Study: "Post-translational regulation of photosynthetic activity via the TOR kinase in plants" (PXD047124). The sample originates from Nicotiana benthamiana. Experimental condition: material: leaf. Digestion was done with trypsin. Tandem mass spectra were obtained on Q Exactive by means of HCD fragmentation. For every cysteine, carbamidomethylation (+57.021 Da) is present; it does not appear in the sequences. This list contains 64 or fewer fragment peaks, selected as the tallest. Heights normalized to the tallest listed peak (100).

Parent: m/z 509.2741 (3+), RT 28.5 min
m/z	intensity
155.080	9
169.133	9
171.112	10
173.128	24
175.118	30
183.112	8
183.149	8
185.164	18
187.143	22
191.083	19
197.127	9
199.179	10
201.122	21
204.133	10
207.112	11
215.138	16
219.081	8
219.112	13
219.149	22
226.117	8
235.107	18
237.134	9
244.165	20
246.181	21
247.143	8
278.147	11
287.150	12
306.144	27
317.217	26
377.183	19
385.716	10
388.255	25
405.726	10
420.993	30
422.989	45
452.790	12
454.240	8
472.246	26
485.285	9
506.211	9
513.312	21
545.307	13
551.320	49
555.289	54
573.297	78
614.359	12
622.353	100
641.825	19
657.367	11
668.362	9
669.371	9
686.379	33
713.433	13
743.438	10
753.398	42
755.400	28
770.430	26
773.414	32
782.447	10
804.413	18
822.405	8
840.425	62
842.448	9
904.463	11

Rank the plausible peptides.
KGAGSATLSMAYAAVK, 0.99

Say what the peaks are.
{"int(AV)": 171.112, "int(LS-CO)": 173.128, "int(LS-H2O)": 183.112, "int(TL-CO)": 187.143, "int(SM-CO)": 191.083, "int(TL-H2O)": 197.127, "int(LS)": 201.122, "int(AY-CO)": 207.112, "int(TL)": 215.138, "int(SM)": 219.081, "int(AY)": 235.107, "y(2)": 246.181, "b(7)-H2O++": 278.147, "b(7)++": 287.150, "int(AYA)": 306.144, "y(3)": 317.217, "int(AYAA)": 377.183, "y(4)": 388.255, "b(6)-H2O": 454.240, "b(6)": 472.246, "y(5)": 551.320, "b(7)-H2O": 555.289, "b(7)": 573.297, "y(6)": 622.353, "b(8)-H2O": 668.362, "b(8)": 686.379, "y(7)": 753.398, "b(9)-H2O": 755.400, "b(9)": 773.414, "y(8)-H2O": 822.405, "y(8)": 840.425, "b(10)": 904.463}

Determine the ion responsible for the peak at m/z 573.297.
m/z 573.297 is identified as b(7), representing the first 7 residues (KGAGSAT), charge 1+.